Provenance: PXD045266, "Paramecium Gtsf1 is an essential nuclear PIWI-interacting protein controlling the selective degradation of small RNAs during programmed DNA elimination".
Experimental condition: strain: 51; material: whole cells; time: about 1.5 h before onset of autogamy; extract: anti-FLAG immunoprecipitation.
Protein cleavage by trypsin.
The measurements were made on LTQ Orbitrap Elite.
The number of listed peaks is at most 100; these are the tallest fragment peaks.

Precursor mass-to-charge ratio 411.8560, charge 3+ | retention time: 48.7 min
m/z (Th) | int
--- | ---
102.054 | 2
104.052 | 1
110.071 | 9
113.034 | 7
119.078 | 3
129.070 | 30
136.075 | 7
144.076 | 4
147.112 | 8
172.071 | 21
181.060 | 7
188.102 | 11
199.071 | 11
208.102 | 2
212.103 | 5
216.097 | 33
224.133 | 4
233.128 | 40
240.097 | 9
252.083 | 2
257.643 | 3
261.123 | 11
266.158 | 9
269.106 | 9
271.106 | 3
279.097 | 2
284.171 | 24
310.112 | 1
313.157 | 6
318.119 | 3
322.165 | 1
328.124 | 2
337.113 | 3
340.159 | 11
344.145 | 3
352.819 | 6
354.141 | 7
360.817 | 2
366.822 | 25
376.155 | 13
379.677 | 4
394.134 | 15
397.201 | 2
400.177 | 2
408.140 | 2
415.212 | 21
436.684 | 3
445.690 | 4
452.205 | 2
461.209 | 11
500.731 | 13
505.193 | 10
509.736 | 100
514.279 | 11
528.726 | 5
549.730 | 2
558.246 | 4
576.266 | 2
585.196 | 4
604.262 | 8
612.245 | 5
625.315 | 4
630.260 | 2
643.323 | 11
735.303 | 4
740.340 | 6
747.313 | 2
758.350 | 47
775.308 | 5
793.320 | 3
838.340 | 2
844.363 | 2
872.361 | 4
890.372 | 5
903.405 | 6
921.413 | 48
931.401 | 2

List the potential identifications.
TNPYDEVMHK
Conf.: very strong

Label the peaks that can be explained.
102.05: imm E | 104.05: imm M | 110.07: imm H | 136.08: imm Y | 147.11: y1 | 188.10: a2 | 199.07: b2-NH3 | 212.10: internal NP | 216.10: b2 | 233.13: internal PY-CO | 257.64: y4 2+ | 261.12: internal PY | 269.11: internal MH | 279.10: internal YD | 284.17: y2 | 322.17: y5 2+ | 340.16: y8 3+ | 344.15: internal DEV | 379.68: y6 2+ | 397.20: y3-H2O | 408.14: internal YDE | 415.21: y3 | 452.21: y7-H2O 2+ | 461.21: y7 2+ | 500.73: y8-H2O 2+ | 505.19: internal PYDE | 509.74: y8 2+ | 514.28: y4 | 558.25: y9-NH3 2+ | 604.26: internal PYDEV | 625.32: y5-H2O | 643.32: y5 | 735.30: internal PYDEVM | 740.34: y6-H2O | 758.35: y6 | 903.41: y7-H2O | 921.41: y7